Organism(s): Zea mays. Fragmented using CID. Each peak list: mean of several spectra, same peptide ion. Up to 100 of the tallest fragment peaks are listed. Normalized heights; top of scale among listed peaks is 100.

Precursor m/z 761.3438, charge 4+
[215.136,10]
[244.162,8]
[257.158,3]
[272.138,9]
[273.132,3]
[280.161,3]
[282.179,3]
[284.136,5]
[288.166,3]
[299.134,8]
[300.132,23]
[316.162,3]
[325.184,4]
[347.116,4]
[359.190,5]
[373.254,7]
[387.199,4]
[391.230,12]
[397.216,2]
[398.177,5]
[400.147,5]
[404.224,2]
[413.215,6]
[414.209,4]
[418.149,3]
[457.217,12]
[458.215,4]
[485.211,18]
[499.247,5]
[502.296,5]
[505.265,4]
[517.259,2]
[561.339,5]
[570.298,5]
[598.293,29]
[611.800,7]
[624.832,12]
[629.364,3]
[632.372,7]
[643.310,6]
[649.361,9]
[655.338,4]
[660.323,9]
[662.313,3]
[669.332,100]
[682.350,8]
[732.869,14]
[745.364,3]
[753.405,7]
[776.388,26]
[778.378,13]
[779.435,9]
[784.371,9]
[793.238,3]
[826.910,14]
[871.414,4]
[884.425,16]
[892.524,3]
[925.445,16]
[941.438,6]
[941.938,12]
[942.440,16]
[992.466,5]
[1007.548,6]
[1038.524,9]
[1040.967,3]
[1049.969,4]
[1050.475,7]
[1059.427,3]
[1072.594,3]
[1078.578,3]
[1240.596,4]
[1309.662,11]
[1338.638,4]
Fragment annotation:
373.254 → y3 +VVR
502.296 → y4 +E
649.361 → y5 +F
325.184 → y5²⁺
624.832 → y10²⁺
682.350 → y11²⁺ +D
732.869 → y12²⁺ +T
776.388 → y13²⁺ +S
826.910 → y14²⁺ +T
884.425 → y15²⁺ +D
941.938 → y16²⁺ +D
992.466 → y17²⁺ +T
1049.969 → y18²⁺ +D
299.134 → b3 +SPN
485.211 → b4 +W
598.293 → b5 +I
784.371 → b6 +W
1059.427 → b8 +C[Carbamidomethyl]D
257.158 → y2-NH3
1040.967 → y18-H2O²⁺
457.217 → a4
570.298 → a5
398.177 → int. PNW
414.209 → int. NWI
418.149 → int. STDN
458.215 → a4 isotope
942.440 → y16²⁺ isotope
1050.475 → y18²⁺ isotope
Likeliest peptide: SPNWIWC[Carbamidomethyl]DTDDTSTDNRDTLFEVVR - 0.99
Monoisotopic mass: 3041.3461 Da
Bonds covered: 16 of 24
Order taken from the database: S1-N3, N16-L20, V23-R25